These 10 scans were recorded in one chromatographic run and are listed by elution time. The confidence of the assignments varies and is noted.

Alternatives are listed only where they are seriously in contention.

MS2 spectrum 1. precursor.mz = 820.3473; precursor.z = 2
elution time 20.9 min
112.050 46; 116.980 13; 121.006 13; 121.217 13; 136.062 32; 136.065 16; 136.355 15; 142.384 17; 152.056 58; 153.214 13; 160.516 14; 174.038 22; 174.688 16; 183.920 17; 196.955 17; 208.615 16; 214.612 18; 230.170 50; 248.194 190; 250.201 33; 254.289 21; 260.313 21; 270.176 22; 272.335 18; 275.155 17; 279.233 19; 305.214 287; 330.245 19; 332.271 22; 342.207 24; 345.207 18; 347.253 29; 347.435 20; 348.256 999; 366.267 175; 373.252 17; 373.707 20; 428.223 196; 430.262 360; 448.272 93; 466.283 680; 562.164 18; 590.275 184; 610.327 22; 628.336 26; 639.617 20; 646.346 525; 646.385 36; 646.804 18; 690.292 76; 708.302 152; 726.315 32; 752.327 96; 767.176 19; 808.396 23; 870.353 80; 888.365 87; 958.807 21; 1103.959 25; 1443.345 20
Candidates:
1. (+304.21)-FY(+79.97)GY(+79.97)DNLQR, 60%
Peak labels: 305.214 intact tag, 752.327 b3, 870.353 y6-H2O, 888.365 y6

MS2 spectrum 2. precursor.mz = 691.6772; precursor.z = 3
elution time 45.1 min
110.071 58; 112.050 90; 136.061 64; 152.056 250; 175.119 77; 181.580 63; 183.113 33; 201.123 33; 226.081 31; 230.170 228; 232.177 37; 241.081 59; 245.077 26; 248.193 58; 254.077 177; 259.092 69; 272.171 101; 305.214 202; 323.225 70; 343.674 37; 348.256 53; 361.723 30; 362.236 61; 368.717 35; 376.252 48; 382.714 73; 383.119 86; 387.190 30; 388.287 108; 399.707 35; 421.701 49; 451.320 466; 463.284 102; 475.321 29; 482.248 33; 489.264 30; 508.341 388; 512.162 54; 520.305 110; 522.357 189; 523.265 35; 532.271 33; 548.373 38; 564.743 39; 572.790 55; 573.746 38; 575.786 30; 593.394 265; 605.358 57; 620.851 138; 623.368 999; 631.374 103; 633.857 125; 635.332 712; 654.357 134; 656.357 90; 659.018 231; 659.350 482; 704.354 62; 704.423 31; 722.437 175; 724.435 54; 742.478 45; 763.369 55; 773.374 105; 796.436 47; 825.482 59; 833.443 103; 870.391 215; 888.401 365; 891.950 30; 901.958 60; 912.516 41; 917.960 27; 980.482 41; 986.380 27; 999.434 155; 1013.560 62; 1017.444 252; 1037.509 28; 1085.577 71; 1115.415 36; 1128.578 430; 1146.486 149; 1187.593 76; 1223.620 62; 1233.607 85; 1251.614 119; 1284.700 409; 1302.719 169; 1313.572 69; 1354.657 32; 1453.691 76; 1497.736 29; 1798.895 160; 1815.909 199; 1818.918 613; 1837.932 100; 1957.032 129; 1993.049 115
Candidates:
1. (+304.21)-SRSES(+79.97)ETSTMAAK(+304.21), 70%
2. (+304.21)-SRSESET(+79.97)STMAAK(+304.21), 20%
The fragments leave the site open.
Peak labels for the leading candidate: 305.214 intact tag, 382.714 b4++, 451.320 y1, 522.357 y2, 532.271 b7-H3PO4++, 575.786 b8-H3PO4++, 593.394 y3, 659.018 p-H3PO4+++, 659.350 p-H3PO4+++ iso1, 724.435 y4, 825.482 y5, 833.443 b5-H3PO4, 912.516 y6, 1013.560 y7, 1251.614 b9-H3PO4, 1453.691 b11-H3PO4

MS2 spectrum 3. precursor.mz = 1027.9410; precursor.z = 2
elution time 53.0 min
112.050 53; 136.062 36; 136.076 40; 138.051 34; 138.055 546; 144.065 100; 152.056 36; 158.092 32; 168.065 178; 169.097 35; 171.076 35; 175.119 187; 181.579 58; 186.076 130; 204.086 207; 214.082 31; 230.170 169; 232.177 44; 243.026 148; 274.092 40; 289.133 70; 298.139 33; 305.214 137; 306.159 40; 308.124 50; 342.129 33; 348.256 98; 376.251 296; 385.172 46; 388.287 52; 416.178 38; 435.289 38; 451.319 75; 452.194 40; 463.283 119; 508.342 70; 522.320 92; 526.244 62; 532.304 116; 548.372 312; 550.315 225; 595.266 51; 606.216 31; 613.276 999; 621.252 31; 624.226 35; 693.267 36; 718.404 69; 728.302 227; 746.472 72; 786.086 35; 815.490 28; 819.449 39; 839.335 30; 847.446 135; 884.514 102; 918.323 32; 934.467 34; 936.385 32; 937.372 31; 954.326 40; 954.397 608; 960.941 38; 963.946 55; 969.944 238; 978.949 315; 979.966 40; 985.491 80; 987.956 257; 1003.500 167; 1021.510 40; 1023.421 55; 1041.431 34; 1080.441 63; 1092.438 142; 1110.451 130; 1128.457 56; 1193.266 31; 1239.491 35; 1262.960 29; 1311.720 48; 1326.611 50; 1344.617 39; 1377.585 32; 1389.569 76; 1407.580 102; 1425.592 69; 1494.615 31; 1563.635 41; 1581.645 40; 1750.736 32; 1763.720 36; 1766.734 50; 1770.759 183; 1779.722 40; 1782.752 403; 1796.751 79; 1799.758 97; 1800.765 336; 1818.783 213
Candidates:
1. (+304.21)-ASSPAESS(+79.97)PEDSGYMR, 95%
Peak labels: 136.076 imm(Y), 158.092 y1-NH3, 169.097 int PA, 175.119 y1, 289.133 y2-NH3, 298.139 int PAE, 305.214 intact tag, 306.159 y2, 308.124 int SGY, 342.129 int PED, 348.256 a1, 376.251 b1, 385.172 int SPAE, 435.289 a2, 452.194 y3-NH3, 463.283 b2, 522.320 a3, 526.244 y4, 532.304 b3-H2O, 550.315 b3, 595.266 y5-H2O, 613.276 y5, 718.404 b5, 728.302 y6, 819.449 a6, 839.335 y7-H2O, 847.446 b6, 936.385 y8-H2O, 937.372 y8-NH3, 954.397 y8, 978.949 p-H3PO4++, 1003.500 b8-H3PO4, 1023.421 y9-H3PO4, 1110.451 y10-H3PO4, 1239.491 y11-H3PO4, 1344.617 b11-H3PO4, 1407.580 y13-H3PO4, 1494.615 y14-H3PO4, 1581.645 y15-H3PO4

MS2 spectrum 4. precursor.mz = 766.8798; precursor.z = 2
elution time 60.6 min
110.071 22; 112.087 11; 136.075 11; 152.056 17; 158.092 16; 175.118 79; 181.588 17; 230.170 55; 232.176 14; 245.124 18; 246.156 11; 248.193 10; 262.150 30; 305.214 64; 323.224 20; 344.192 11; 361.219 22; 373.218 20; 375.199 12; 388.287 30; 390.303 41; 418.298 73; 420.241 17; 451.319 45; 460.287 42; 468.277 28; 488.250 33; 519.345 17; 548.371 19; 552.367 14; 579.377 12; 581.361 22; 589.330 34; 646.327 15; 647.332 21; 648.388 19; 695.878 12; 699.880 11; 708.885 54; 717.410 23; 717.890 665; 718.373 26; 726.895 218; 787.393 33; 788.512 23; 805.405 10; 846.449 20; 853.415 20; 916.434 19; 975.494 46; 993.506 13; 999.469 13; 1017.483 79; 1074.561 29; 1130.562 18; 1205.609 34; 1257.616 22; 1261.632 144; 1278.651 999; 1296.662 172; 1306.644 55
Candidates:
1. (+304.21)-ITES(+79.97)EEVVSR, 99%
Peak labels: 112.087 imm(R-NH3), 158.092 y1-NH3, 175.118 y1, 245.124 y2-NH3, 262.150 y2, 305.214 intact tag, 344.192 y3-NH3, 361.219 y3, 390.303 a1, 418.298 b1, 460.287 y4, 519.345 b2, 589.330 y5, 648.388 b3, 717.410 b4-H3PO4, 717.890 p-H3PO4++, 718.373 y6, 787.393 y7-H3PO4, 846.449 b5-H3PO4, 916.434 y8-H3PO4, 975.494 b6-H3PO4, 1017.483 y9-H3PO4, 1074.561 b7-H3PO4

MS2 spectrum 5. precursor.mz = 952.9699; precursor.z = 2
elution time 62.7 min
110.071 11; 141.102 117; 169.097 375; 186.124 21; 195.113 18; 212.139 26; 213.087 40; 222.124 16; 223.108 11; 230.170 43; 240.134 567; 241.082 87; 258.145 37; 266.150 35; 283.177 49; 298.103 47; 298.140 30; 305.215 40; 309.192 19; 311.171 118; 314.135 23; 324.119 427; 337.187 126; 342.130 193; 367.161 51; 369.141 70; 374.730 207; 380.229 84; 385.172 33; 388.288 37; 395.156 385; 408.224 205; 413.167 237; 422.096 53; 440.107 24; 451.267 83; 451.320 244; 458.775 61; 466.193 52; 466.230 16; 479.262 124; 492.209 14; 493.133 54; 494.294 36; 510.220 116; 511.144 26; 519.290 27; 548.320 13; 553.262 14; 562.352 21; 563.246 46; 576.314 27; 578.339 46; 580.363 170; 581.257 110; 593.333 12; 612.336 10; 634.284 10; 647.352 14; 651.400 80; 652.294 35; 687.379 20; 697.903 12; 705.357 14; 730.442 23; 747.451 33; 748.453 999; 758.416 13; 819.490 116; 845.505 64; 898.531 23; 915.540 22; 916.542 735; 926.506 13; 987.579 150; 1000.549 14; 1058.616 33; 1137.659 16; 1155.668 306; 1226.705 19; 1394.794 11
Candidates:
1. (+42.01)-S(+79.97)ETAPAAPAAPAPAEK(+304.21), 90%
2. (+42.01)-SET(+79.97)APAAPAAPAPAEK(+304.21), 10%
The fragments leave the site open.
Peak labels for the leading candidate: 141.102 int AP-CO, 169.097 int AP, 240.134 int APA, 241.082 b2-H3PO4, 266.150 int PAP, 298.140 int PAE, 305.215 intact tag, 311.171 int APAA, 337.187 int PAAP, 342.130 b3-H3PO4, 408.224 int PAAPA, 413.167 b4-H3PO4, 422.096 b3-H2O, 440.107 b3, 451.320 y1, 466.230 int PAPAE, 479.262 int PAAPAA, 493.133 b4-H2O, 510.220 b5-H3PO4, 511.144 b4, 562.352 y2-H2O, 578.339 y9++, 580.363 y2, 581.257 b6-H3PO4, 651.400 y3, 652.294 b7-H3PO4, 697.903 y12++, 730.442 y4-H2O, 748.453 y4, 819.490 y5, 898.531 y6-H2O, 916.542 y6, 987.579 y7, 1058.616 y8, 1137.659 y9-H2O, 1155.668 y9, 1226.705 y10, 1394.794 y12

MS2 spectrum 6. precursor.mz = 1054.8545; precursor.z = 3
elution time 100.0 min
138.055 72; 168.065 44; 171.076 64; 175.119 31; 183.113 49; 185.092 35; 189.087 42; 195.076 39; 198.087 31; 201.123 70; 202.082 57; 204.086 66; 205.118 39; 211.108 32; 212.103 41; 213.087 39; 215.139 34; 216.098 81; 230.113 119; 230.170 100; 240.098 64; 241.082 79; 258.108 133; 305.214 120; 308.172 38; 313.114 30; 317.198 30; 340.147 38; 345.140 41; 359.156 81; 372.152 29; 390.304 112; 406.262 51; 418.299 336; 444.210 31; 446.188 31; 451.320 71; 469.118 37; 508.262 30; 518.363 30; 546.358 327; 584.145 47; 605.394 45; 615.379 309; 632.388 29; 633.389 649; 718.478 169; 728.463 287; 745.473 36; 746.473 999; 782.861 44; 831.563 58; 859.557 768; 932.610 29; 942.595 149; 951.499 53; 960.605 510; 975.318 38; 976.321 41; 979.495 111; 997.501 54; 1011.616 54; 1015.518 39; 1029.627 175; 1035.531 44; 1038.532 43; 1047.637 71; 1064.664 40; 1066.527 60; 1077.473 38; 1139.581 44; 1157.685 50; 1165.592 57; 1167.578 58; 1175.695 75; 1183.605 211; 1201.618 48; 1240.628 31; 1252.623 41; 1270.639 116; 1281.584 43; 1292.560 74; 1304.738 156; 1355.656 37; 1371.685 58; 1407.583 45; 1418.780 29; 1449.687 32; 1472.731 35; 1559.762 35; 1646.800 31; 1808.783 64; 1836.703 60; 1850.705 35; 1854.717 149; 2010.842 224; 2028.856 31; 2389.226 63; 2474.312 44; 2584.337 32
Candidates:
1. (+304.21)-LQSLLTSQENSSTTSPARNS(+79.97)LTQEVS, 60%
2. (+304.21)-LQSLLTSQENSSTTSPARNSLT(+79.97)QEVS, 25%
3. (+304.21)-LQSLLTSQENSSTTS(+79.97)PARNSLTQEVS, 10%
The fragments leave the site open.
Peak labels for the leading candidate: 171.076 int TS-H2O, 183.113 int SL-H2O, 185.092 int SP, 189.087 int TS, 198.087 int QS-H2O, 201.123 int SL, 202.082 int NS, 205.118 y2, 212.103 int TQ-H2O, 215.139 int LT, 216.098 int QS, 230.113 int TQ, 240.098 int QE-H2O, 258.108 int QE, 305.214 intact tag, 345.140 int SQE, 359.156 int TQE, 372.152 int QEN, 390.304 a1, 418.299 b1, 444.210 y4-H2O, 446.188 int TSQE, 508.262 y9-H3PO4++, 518.363 a2, 546.358 b2, 605.394 a3, 615.379 b3-H2O, 633.389 b3, 718.478 a4, 728.463 b4-H2O, 746.473 b4, 831.563 a5, 859.557 b5, 932.610 a6, 942.595 b6-H2O, 960.605 b6, 1015.518 y9-H3PO4, 1029.627 b7-H2O, 1047.637 b7, 1157.685 b8-H2O, 1175.695 b8, 1183.605 y11-H3PO4, 1270.639 y12-H3PO4, 1281.584 y11, 1304.738 b9, 1371.685 y13-H3PO4, 1418.780 b10, 1472.731 y14-H3PO4, 1559.762 y15-H3PO4, 1646.800 y16-H3PO4, 2389.226 b20-H3PO4

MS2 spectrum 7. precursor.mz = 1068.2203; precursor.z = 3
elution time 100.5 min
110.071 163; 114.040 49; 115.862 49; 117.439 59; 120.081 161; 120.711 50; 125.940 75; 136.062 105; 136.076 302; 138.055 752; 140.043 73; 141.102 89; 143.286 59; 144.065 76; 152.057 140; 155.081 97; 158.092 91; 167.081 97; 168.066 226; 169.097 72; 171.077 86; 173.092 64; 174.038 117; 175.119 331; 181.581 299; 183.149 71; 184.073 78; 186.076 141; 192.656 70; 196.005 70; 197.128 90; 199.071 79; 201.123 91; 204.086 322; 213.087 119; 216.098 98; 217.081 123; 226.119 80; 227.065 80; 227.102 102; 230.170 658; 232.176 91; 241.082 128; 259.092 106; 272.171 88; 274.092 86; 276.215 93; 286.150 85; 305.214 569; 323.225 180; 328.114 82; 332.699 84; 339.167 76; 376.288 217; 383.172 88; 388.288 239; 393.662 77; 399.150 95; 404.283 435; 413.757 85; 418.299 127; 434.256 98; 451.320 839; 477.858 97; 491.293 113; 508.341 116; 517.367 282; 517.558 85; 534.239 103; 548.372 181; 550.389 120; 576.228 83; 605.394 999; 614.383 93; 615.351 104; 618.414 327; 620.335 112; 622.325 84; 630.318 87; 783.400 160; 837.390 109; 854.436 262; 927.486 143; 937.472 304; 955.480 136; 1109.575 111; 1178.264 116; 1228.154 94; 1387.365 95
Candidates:
1. (+304.21)-VLTPT(+79.97)QVM(+15.99)NRPSSISWDGLDPGK(+304.21), 55%
2. (+304.21)-VLTPTQVM(+15.99)NRPSSIS(+79.97)WDGLDPGK(+304.21), 10%
3. (+304.21)-VLTPTQVM(+15.99)NRPSS(+79.97)ISWDGLDPGK(+304.21), 10%
4. (+304.21)-VLTPTQVM(+15.99)NRPS(+79.97)SISWDGLDPGK(+304.21), 10%
The fragments leave the site open.
Peak labels for the leading candidate: 305.214 intact tag, 376.288 a1, 404.283 b1, 451.320 y1, 508.341 y2, 517.367 b2, 605.394 y3, 618.414 b3

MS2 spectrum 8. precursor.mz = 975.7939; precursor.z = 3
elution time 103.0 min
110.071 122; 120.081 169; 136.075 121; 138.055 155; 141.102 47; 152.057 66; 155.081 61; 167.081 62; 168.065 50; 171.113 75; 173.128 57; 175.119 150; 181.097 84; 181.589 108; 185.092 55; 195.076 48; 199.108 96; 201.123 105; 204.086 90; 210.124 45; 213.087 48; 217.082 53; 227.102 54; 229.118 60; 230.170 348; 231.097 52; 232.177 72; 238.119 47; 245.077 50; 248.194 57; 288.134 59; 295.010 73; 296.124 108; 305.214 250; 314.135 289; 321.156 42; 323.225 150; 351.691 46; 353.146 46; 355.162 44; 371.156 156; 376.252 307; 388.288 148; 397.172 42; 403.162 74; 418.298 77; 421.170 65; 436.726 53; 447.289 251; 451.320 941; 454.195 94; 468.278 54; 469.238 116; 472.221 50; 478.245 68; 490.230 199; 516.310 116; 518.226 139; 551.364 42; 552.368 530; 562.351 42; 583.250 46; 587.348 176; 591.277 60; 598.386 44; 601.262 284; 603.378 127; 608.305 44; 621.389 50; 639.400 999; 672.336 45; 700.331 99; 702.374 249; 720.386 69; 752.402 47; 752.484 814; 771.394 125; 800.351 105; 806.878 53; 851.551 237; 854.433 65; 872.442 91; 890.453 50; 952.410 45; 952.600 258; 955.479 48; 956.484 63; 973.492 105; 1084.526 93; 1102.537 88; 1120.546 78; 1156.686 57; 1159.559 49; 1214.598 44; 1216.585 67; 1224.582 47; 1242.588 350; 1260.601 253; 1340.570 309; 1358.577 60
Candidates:
1. (+304.21)-AAS(+79.97)ADSTTEGT(+79.97)PTDGFTVLSTK(+304.21), 90%
Peak labels: 120.081 imm(F), 171.113 int PT-CO, 173.128 int TV-CO, 181.097 int PT-H2O, 199.108 int PT, 201.123 int TV, 213.087 int TE-H2O, 217.082 int TD, 231.097 int TE, 296.124 int PTD-H2O, 305.214 intact tag, 314.135 int PTD, 371.156 int PTDG, 376.252 b1, 421.170 int TDGF, 447.289 b2, 451.320 y1, 516.310 b3-H3PO4, 518.226 int PTDGF, 552.368 y2, 587.348 b4-H3PO4, 621.389 y3-H2O, 639.400 y3, 702.374 b5-H3PO4, 752.484 y4, 800.351 b5, 851.551 y5, 854.433 y13++, 890.453 b7-H3PO4, 952.600 y6, 1120.546 b9-H3PO4, 1156.686 y8, 1358.577 b11-H3PO4

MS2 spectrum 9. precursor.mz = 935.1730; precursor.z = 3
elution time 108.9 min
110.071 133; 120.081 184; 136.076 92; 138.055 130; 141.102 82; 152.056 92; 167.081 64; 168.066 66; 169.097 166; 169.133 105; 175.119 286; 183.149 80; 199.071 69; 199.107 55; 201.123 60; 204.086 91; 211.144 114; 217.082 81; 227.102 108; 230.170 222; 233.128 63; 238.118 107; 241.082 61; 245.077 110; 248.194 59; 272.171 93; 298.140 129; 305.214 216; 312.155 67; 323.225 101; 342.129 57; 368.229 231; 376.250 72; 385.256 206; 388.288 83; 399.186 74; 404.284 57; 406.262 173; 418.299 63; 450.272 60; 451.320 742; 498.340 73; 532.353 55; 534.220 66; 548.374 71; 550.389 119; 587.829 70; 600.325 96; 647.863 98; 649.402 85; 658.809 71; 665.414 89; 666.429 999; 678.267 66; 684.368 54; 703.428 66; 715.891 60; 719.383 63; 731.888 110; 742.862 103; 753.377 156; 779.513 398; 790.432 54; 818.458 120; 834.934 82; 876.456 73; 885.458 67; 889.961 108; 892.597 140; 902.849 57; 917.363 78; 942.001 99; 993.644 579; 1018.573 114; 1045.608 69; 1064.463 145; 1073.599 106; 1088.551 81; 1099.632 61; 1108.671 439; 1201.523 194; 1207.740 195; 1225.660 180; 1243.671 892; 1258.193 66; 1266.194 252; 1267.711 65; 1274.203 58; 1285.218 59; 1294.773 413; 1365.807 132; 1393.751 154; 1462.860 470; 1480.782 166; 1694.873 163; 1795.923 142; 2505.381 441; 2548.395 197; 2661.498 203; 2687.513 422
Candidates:
1. (+304.21)-ARPAAQSSTS(+79.97)PASVDTLLPALPLR, 98%
Peak labels: 175.119 y1, 305.214 intact tag, 368.229 y3-NH3, 376.250 b1, 385.256 y3, 450.272 b6++, 498.340 y4, 532.353 b2, 587.829 b9++, 649.402 y6-NH3, 666.429 y6, 779.513 y7, 892.597 y8, 993.644 y9, 1045.608 a8, 1073.599 b8, 1108.671 y10, 1207.740 y11, 1243.671 b10-H3PO4, 1294.773 y12, 1365.807 y13, 1462.860 y14

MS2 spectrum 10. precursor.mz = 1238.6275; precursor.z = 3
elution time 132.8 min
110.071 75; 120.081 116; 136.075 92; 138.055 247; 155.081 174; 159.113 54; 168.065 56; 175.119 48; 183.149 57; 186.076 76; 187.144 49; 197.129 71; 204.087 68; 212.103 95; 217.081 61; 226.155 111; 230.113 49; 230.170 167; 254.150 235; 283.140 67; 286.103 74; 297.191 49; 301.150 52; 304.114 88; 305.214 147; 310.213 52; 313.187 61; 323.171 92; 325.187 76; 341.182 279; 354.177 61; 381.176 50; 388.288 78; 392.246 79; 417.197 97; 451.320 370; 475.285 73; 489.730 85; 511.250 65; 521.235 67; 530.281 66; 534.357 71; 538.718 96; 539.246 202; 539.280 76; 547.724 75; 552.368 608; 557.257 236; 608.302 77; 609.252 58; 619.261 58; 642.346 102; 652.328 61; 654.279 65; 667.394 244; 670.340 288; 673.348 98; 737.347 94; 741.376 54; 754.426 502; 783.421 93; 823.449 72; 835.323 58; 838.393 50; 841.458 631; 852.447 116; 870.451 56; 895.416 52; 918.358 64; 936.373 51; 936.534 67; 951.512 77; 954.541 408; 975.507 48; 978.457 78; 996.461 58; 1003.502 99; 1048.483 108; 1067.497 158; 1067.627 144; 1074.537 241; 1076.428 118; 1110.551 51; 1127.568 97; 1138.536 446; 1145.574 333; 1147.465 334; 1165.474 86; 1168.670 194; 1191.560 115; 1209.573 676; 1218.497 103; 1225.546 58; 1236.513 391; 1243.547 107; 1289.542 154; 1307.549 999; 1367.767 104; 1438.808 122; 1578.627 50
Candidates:
1. (+304.21)-SM(+15.99)S(+79.97)ETGTAAAPGVSSELLSVAAQTLLSSDTK(+304.21), 98%
Peak labels: 155.081 int PG, 212.103 int QT-H2O, 217.081 int SE, 230.113 int QT, 254.150 int PGV, 283.140 int AQT-H2O, 286.103 int SSE-H2O, 301.150 int AQT, 304.114 int SSE, 305.214 intact tag, 325.187 int APGV, 341.182 int PGVS, 392.246 b1, 417.197 int SSEL, 451.320 y1, 475.285 b2-CH4SO, 534.357 y2-H2O, 539.280 b2, 552.368 y2, 557.257 int PGVSSE, 608.302 b3-H3PO4, 667.394 y3, 737.347 b4-H3PO4, 754.426 y4, 823.449 y5-H2O, 835.323 b4, 838.393 b5-H3PO4, 841.458 y5, 895.416 b6-H3PO4, 918.358 b5-H2O, 936.373 b5, 936.534 y6-H2O, 954.541 y6, 996.461 b7-H3PO4, 1067.497 b8-H3PO4, 1067.627 y7, 1076.428 b7-H2O, 1138.536 b9-H3PO4, 1147.465 b8-H2O, 1165.474 b8, 1168.670 y8, 1209.573 b10-H3PO4, 1218.497 b9-H2O, 1236.513 b9, 1243.547 b10-CH4SO, 1289.542 b10-H2O, 1307.549 b10, 1367.767 y10, 1438.808 y11

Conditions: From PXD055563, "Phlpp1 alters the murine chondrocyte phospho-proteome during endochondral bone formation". Sampled organism(s): Mus musculus. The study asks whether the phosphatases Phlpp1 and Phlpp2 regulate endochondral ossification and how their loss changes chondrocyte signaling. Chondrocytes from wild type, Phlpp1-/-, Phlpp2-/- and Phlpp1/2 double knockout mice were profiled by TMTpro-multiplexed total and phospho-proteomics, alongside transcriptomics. Recorded for this sample: material: chondrocytes; extract: phosphopeptide enriched (Fe-NTA); fraction: 05. Enzyme: trypsin. The mass spectrometer used for acquisition was Orbitrap Fusion Lumos.